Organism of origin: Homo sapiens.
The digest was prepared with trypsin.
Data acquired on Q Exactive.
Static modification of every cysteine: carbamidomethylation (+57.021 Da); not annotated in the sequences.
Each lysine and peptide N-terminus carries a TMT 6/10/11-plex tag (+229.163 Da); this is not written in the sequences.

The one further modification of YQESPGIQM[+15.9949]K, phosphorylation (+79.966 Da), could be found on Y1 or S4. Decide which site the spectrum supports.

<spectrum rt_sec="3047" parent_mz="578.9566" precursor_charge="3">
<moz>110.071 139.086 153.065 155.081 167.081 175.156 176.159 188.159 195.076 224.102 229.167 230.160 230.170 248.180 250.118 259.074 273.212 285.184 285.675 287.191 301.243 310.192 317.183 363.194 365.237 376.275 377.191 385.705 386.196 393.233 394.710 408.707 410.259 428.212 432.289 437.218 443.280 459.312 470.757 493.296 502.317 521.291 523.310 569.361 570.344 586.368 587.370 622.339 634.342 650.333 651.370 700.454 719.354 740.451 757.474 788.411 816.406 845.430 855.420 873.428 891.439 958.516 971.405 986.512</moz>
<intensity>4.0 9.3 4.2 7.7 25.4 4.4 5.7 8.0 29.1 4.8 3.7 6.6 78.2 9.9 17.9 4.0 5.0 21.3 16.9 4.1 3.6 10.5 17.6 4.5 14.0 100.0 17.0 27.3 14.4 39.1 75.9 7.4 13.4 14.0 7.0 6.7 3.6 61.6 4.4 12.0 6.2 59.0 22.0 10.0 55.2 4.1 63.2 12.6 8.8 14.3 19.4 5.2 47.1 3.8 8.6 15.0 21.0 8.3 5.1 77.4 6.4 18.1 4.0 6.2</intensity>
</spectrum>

Ion(s) b1 at 393.233, b2 at 521.291 and b3 at 650.333: match for S4, no match for Y1. Localized to S4: YQES[+79.9663]PGIQM[+15.9949]K.

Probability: 99%
Fragment ions:
376.275 → y1
523.310 → y2
651.370 → y3
393.233 → b1
521.291 → b2
650.333 → b3
971.405 → b6
459.312 → y2-CH4SO
587.370 → y3-CH4SO
634.342 → y3-NH3
700.454 → y4-CH4SO
757.474 → y5-CH4SO
719.354 → b4-H3PO4
816.406 → b5-H3PO4
873.428 → b6-H3PO4
986.512 → b7-H3PO4
365.237 → a1
493.296 → a2
622.339 → a3
230.170 → tag ion